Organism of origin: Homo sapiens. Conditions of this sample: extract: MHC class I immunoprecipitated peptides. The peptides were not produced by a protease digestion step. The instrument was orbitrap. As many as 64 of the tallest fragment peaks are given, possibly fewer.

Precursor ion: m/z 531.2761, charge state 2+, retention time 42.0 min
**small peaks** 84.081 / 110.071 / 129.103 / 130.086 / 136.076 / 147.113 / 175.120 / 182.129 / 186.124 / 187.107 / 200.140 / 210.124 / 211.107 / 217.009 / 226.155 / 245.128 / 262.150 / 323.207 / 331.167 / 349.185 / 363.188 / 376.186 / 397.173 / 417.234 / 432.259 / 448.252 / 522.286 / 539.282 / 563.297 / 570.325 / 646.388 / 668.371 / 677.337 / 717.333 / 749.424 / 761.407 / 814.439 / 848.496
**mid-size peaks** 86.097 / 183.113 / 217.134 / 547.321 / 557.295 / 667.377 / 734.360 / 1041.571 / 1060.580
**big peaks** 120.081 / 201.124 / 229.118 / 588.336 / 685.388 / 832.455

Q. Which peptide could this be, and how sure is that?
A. EVVGNMAVSR (confidence 0.99)

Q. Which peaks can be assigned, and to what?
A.
ion	m/z
y1	175.120
a2	201.124
b2-18	211.107
b2	229.118
y2-17	245.128
y2	262.150
y4	432.259
y5	563.297
y6	677.337
y7-17	717.333
y7	734.360

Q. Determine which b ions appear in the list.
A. b2.

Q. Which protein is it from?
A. Actin-binding protein IPP (IPP, Q9Y573), residues 418 to 427.